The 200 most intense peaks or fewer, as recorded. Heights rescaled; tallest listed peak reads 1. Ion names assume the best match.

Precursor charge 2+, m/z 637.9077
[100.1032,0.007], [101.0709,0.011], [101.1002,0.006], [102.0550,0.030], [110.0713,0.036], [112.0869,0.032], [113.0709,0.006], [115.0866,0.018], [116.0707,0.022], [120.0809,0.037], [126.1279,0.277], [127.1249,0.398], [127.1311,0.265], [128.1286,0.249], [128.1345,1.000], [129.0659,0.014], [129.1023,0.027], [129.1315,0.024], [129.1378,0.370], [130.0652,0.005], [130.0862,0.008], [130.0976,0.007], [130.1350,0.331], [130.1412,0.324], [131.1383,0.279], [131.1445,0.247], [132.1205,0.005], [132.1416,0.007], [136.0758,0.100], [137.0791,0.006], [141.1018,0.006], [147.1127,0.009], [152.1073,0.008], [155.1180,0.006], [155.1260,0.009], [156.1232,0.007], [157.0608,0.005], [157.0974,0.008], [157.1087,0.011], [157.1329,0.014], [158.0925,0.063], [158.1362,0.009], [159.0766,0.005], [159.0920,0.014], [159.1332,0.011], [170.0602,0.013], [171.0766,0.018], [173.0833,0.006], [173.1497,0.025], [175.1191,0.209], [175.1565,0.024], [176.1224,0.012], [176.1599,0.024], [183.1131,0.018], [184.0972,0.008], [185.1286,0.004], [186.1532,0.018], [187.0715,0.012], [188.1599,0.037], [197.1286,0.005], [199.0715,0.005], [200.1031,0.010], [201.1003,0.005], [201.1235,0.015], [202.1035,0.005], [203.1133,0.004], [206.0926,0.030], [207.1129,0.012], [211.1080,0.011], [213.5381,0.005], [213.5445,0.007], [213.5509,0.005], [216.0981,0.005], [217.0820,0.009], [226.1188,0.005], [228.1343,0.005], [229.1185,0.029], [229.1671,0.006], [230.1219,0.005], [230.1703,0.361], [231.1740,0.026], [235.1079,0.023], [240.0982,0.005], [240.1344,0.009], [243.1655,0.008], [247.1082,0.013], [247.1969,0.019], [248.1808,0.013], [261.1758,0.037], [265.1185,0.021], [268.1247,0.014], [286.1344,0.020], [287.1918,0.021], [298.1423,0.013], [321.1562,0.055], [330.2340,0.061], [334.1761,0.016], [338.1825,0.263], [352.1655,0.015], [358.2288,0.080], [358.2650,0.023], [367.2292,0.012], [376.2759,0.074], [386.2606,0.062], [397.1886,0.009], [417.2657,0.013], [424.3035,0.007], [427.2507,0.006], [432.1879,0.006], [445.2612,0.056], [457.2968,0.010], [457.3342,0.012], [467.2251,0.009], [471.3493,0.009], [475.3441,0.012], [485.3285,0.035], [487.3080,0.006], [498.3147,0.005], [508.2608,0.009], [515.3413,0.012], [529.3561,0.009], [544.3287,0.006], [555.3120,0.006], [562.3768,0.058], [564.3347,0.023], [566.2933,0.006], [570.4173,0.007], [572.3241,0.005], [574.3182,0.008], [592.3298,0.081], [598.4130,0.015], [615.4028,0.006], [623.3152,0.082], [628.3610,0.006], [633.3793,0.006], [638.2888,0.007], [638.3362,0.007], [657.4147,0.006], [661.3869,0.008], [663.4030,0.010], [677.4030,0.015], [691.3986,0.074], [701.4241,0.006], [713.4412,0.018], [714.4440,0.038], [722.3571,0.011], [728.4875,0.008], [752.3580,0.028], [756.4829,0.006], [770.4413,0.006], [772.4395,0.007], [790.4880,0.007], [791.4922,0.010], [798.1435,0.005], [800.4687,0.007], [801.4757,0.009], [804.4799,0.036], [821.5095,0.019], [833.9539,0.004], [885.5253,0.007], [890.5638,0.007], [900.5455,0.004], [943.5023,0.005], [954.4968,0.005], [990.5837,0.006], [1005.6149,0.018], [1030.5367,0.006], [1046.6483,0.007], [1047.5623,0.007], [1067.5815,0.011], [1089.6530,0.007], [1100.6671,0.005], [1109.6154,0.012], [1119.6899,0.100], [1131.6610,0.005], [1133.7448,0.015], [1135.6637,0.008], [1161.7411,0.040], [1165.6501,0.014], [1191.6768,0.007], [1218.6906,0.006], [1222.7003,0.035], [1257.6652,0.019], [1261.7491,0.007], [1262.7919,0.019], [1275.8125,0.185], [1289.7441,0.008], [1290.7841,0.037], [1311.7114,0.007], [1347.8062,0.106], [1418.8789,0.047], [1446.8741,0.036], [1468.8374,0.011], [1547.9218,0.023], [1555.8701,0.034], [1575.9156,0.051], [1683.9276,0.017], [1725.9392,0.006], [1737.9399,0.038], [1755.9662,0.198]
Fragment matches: {"376.2759": "y1+", "475.3441": "y2+", "562.3768": "y3+", "677.4030": "y4+", "790.4880": "y5+", "287.1918": "b1+", "386.2606": "b2+", "485.3285": "b3+", "598.4130": "b4+", "713.4412": "b5+", "800.4687": "b6+", "358.2650": "a2+", "457.3342": "a3+", "570.4173": "a4+", "230.1703": "cleaved tag", "126.1279": "reporter", "127.1249": "reporter", "127.1311": "reporter", "128.1286": "reporter", "128.1345": "reporter", "129.1315": "reporter", "129.1378": "reporter", "130.1350": "reporter", "130.1412": "reporter", "131.1383": "reporter", "131.1445": "reporter", "132.1416": "reporter M+1", "231.1740": "cleaved tag M+1"}
Top hit: (+229.16)-GVVLDSVK(+229.16), highly likely, 90%
Mass error: -0.2 ppm
Matched intensity: 55%
Measured neutral mass: 1273.801 Da
Order taken from the database: none

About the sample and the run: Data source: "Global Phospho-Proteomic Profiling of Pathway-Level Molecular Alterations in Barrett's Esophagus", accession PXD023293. organism=Homo sapiens. Conditions of this sample: material: esophageal biopsy; multiplexed: Barrett's esophagus, paired adjacent normal and non-Barrett's control biopsies. For digestion, trypsin was used. Acquired on Q Exactive HF-X. Note that fragments of known charge are reported as if singly charged.